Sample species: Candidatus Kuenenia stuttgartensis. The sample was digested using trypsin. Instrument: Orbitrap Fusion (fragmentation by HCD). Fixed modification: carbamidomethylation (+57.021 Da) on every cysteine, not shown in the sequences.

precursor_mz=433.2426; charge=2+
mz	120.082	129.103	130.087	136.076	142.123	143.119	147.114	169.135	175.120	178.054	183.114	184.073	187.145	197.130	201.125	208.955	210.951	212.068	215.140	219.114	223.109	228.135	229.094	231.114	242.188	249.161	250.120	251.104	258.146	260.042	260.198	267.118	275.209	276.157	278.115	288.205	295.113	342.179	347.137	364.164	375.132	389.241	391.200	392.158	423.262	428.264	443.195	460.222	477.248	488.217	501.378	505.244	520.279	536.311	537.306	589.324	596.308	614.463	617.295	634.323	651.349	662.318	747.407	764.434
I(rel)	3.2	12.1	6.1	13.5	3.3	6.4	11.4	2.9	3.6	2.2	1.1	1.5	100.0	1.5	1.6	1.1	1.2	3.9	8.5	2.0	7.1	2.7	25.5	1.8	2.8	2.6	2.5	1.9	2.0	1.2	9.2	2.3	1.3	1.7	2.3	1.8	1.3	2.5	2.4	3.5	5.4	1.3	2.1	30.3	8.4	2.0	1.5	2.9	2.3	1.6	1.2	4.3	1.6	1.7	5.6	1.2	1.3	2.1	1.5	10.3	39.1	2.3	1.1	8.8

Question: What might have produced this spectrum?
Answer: TLNNYLK (secure)

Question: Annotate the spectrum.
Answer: 129.10 y1-18, 130.09 y1-17, 136.08 imm. Y, 147.11 y1, 187.15 a2, 197.13 b2-18, 215.14 b2, 228.14 internal LN, 229.09 internal NN, 242.19 y2-18, 250.12 internal NY-28, 260.20 y2, 278.12 internal NY, 342.18 internal LNN, 391.20 internal NYL, 392.16 internal NNY, 423.26 y3, 505.24 internal LNNY, 520.28 y4-17, 537.31 y4, 634.32 y5-17, 651.35 y5, 747.41 y6-17, 764.43 y6